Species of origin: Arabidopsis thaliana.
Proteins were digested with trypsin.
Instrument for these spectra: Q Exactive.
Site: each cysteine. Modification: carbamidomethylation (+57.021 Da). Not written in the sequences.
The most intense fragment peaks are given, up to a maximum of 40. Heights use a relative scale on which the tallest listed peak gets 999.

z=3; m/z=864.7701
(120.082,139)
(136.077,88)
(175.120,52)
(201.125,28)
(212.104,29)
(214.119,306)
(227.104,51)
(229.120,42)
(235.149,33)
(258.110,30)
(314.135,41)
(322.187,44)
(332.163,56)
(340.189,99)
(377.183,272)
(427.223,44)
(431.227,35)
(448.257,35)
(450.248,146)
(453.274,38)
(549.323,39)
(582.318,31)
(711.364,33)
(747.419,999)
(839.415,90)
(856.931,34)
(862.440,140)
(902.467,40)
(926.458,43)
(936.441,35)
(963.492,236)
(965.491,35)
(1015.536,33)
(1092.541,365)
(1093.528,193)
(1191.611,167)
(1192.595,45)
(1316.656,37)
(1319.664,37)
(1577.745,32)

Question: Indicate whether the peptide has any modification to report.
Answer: No, none.

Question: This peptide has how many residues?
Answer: 22 residues.

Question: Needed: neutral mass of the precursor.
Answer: A neutral mass of 2591.288 Da follows from (m/z − 1.00728) × 3.

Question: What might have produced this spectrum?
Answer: VNYVSPELLEEQVETDPTVQFR, probability 99%

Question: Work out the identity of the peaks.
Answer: 120.082 is immonium F, 136.077 is immonium Y, 175.120 is y1+, 201.125 is int TV, 214.119 is b2+, 227.104 is int PE, 229.120 is int VE, 258.110 is int EQ, 314.135 is int SPE, 322.187 is y2+, 340.189 is int PEL, 377.183 is b3+, 427.223 is int SPEL, 450.248 is y3+, 453.274 is int PELL, 549.323 is y4+, 582.318 is int PELLE, 747.419 is y6+, 862.440 is y7+, 902.467 is b8+, 963.492 is y8+, 1015.536 is b9+, 1092.541 is y9+, 1191.611 is y10+, 1319.664 is y11+, 1577.745 is y13+

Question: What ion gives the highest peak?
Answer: The m/z 747.419 peak is y6+, meaning the last 6 residues (PTVQFR), charge 1+.